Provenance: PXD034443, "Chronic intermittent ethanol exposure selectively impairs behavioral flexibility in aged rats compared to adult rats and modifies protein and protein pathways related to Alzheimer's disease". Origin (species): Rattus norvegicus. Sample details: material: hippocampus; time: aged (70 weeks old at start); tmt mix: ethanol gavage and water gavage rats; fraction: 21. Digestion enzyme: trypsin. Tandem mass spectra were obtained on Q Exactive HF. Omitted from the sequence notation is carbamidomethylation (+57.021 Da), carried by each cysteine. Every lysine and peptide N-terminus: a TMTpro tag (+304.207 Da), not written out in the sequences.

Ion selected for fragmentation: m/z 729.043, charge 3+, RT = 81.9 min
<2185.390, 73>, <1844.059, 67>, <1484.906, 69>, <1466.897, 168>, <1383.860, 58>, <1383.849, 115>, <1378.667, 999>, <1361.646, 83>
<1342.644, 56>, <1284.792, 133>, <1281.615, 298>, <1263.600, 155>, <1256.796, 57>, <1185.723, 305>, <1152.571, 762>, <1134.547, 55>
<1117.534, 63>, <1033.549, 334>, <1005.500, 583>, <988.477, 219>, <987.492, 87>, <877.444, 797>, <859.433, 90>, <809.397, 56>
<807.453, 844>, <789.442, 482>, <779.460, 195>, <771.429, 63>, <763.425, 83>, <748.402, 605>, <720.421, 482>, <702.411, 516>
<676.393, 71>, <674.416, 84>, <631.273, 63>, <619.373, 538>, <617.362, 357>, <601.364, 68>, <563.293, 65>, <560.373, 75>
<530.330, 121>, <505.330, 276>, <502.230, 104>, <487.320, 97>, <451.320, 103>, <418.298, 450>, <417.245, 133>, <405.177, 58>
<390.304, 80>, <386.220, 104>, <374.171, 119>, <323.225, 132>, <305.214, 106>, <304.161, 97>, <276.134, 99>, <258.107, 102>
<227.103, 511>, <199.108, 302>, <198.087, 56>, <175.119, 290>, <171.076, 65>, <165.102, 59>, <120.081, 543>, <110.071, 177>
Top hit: LSNTSPEFQEMSLLER (very high, 99%)
Elemental formula: C88[13C]7H154N22[15N]2O32S
Calculated monoisotopic mass: 2184.1057 Da
Intensity explained: 83%
Backbone bonds with an ion: 15 of 15
From protein: Phosphatidylinositol-3-phosphatase SAC1 (Sacm1l, Q9ES21)
Order not shown by the fragments: none
Ions assigned: 1378.667 y11, 807.453 b5, 877.444 y7, 1152.571 y9, 748.402 y6, 1005.500 y8, 120.081 immonium F, 619.373 b3, 702.411 b4-H2O, 227.103 int. PE, 789.442 b5-H2O, 720.421 b4, 418.298 b1, 617.362 y5, 1033.549 b7, 199.108 int. PE-CO, 1281.615 y10, 175.119 y1, 505.330 b2, 988.477 y8-NH3, 779.460 a5, 1263.600 y10-H2O, 417.245 y3, 530.330 y4, 374.171 int. PEF, 305.214 tag ion, 502.230 int. PEFQ, 258.107 int. QE, 276.134 int. FQ, 487.320 b2-H2O, 304.161 y2, 859.433 y7-H2O, 987.492 y8-H2O, 1361.646 y11-NH3, 390.304 a1, 601.364 b3-H2O, 631.273 int. PEFQE, 405.177 int. EFQ